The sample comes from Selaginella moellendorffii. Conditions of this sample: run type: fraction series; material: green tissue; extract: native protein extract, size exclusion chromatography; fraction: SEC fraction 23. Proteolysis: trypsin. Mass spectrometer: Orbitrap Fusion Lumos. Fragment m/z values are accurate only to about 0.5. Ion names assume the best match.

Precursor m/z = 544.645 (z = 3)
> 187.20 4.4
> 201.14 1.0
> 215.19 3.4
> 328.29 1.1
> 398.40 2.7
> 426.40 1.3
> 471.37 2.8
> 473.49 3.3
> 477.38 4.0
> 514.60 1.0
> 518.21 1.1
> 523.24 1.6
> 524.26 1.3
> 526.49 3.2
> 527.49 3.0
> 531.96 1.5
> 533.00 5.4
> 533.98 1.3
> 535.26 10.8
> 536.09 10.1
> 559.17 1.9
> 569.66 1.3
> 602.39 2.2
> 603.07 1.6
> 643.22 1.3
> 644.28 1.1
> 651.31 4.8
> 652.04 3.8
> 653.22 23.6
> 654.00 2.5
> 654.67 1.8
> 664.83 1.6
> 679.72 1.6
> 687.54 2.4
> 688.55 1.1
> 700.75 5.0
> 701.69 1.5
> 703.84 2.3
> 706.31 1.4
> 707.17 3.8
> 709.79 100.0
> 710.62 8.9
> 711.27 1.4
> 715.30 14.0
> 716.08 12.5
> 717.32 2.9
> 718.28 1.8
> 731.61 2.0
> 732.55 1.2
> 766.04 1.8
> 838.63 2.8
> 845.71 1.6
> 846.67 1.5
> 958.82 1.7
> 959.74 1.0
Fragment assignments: 187.20 (a2); 215.19 (b2); 602.39 (y11²⁺); 653.22 (y12²⁺); 709.79 (y13²⁺)
Top candidate: TLITSGIDKGEIEKK (99%)
Mods: none
Bonds covered: 3 of 14
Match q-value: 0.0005
Protein match: Alpha-1,4 glucan phosphorylase (PHS1, D8SZZ5)
Order taken from the database: T1-L2, S5-K15